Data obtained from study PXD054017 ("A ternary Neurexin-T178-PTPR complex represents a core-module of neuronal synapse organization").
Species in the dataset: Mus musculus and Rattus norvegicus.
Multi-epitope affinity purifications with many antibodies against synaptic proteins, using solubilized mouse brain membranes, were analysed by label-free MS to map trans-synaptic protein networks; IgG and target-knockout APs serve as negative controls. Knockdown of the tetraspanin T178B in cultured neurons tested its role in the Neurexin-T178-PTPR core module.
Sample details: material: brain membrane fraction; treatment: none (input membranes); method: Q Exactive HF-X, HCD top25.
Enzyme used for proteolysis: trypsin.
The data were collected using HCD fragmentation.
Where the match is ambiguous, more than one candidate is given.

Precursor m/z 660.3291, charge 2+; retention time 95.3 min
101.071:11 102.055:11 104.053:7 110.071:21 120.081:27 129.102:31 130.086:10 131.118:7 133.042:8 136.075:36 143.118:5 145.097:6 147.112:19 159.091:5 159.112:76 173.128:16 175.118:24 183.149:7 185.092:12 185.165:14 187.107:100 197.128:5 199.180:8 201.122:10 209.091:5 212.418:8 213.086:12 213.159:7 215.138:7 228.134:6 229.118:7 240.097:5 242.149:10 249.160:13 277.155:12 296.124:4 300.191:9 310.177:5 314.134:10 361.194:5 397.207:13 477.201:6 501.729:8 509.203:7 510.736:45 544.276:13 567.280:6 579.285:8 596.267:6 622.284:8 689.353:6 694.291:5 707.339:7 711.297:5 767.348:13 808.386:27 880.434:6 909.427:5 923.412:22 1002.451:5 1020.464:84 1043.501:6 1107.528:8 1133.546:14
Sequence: SVLPDTYFSYK [high, 99%]
Theoretical neutral mass: 1318.6445 Da | Precursor mass error: -0.7 ppm | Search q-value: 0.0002 | Organism: Mus musculus
Identified fragments: 187.107 -> b2; 1020.464 -> y8; 159.112 -> a2; 510.736 -> y8(2+); 136.075 -> immonium Y; 129.102 -> y1-18; 120.081 -> immonium F; 808.386 -> y6; 923.412 -> y7; 147.112 -> y1; 185.165 -> VL-28 internal; 1133.546 -> y9; 397.207 -> y3; 544.276 -> y4; 213.086 -> PD internal; 185.092 -> PD-28 internal; 130.086 -> y1-17; 314.134 -> PDT internal; 300.191 -> b3; 501.729 -> y8-18(2+); 213.159 -> VL internal; 707.339 -> y5; 567.280 -> y9(2+); 477.201 -> PDTY internal; 310.177 -> y2; 1002.451 -> y8-18; 711.297 -> PDTYFS internal; 296.124 -> PDT-18 internal